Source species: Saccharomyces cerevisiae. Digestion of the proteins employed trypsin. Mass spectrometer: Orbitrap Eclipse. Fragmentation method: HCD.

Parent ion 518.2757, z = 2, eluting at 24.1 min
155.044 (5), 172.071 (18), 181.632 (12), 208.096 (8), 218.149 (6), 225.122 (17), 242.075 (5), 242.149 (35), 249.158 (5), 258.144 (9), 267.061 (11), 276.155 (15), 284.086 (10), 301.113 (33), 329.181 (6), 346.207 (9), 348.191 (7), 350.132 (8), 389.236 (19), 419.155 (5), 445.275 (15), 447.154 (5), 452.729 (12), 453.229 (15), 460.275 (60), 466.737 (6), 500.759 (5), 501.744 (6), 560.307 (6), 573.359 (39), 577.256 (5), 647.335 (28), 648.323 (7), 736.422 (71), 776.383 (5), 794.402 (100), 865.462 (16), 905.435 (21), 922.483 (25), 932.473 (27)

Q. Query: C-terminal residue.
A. The residue is lysine (K).

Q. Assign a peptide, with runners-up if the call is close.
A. LQFSDVQAK (firm, 99%)

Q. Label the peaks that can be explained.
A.
* 218.149 = y2
* 346.207 = y3
* 445.275 = y4
* 560.307 = y5
* 647.335 = y6
* 794.402 = y7
* 242.149 = b2
* 329.181 = y3-NH3
* 905.435 = y8-NH3
* 452.729 = y8-H2O^2+
* 225.122 = b2-NH3
* 350.132 = internal FSD

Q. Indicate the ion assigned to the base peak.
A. m/z 794.402 is y7: the last 7 residues (FSDVQAK), charge 1+.

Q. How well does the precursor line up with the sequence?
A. Since the calculated m/z is 518.2771, the error works out to -2.7 ppm.

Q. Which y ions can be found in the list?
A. y2, y3, y4, y5, y6 and y7.